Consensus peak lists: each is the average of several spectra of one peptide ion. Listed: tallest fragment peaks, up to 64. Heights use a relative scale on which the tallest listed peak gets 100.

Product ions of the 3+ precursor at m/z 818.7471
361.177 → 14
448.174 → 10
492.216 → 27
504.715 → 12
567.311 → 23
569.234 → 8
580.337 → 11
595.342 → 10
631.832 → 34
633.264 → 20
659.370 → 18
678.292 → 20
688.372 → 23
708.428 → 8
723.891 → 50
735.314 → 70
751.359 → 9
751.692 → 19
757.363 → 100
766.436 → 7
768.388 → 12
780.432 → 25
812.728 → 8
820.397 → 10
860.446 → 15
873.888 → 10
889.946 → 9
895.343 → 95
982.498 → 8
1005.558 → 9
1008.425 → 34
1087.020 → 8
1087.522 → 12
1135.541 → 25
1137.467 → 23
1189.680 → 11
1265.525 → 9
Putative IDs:
  LAPGQLKPVDGLQELC(cam)GWMEGR (prob. 99%)
PTMs: carbamidomethylation on C16; Monoisotopic mass: 2453.2195 Da; Matched intensity: 80%; Bond coverage: 12 of 21; Order taken from the database: L1-A2, G4-L6, P8-L12, E20-R22
Interpreted peaks:
m/z 757.36: y20+++
m/z 895.34: y7
m/z 735.31: y6
m/z 723.89: b14++
m/z 1008.43: y8
m/z 492.22: y4
m/z 780.43: b15++
m/z 1135.54: y20++
m/z 1137.47: y9
m/z 678.29: y5
m/z 633.26: y10++
m/z 659.37: b13++
m/z 860.45: b16++
m/z 361.18: y3
m/z 1087.52: y19++ 13C
m/z 504.72: y8++
m/z 1189.68: b12
m/z 580.34: b6
m/z 448.17: y7++
m/z 873.89: y15++
m/z 595.34: b12++
m/z 1265.53: y10
m/z 708.43: b7
m/z 812.73: p-H2O+++
m/z 1087.02: y19++
m/z 569.23: y9++

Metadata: The biological material was derived from Zea mays. The fragments were produced by CID.